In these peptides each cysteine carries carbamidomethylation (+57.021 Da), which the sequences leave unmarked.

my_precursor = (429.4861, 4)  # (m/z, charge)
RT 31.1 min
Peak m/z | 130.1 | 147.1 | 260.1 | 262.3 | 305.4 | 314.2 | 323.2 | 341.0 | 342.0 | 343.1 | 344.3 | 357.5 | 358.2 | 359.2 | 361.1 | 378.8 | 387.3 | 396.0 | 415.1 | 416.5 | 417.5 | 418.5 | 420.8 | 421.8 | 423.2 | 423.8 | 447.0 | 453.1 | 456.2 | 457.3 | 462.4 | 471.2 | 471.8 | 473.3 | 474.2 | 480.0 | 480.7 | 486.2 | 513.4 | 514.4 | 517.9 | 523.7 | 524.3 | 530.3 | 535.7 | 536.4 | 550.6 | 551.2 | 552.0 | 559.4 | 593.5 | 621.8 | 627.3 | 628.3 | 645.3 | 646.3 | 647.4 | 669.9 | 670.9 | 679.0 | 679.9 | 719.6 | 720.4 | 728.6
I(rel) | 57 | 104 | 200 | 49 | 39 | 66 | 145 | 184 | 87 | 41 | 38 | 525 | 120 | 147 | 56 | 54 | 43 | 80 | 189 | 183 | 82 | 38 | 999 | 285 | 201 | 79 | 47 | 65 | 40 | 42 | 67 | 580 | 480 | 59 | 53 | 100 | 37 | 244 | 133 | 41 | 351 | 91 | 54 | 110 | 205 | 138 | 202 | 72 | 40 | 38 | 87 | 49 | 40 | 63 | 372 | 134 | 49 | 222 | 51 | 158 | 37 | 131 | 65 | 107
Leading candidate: KEEVKVEVEDGNVLK (prob. 0.99)
Modified residues: none; Chemical formula: C74H127N19O27; Calculated mass: 1713.9149 Da; Precursor error: +0.2 ppm; Explained intensity: 45%; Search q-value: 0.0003; Order not shown by the fragments: K1-V4, V6-V8
Assigned peaks:
147.1 y1
260.1 y2
323.2 y6(2+)
357.5 b9(3+) or b6(2+)
359.2 y3
415.1 b11(3+)
456.2 y4-17
471.2 b8(2+)
473.3 y4
486.2 b4
530.3 y5
535.7 b9(2+)
551.2 y10(2+)
593.5 b10(2+)
621.8 b11(2+)
627.3 y6-18
628.3 y6-17
645.3 y6
646.3 y6 iso1
669.9 b12-18(2+)
679.0 b12(2+)
719.6 b13-18(2+)
728.6 b13(2+)

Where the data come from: Proteins were proteolysed with trypsin. The peptide ions were fragmented by CID. Expect fragment mass errors of up to 0.5 m/z.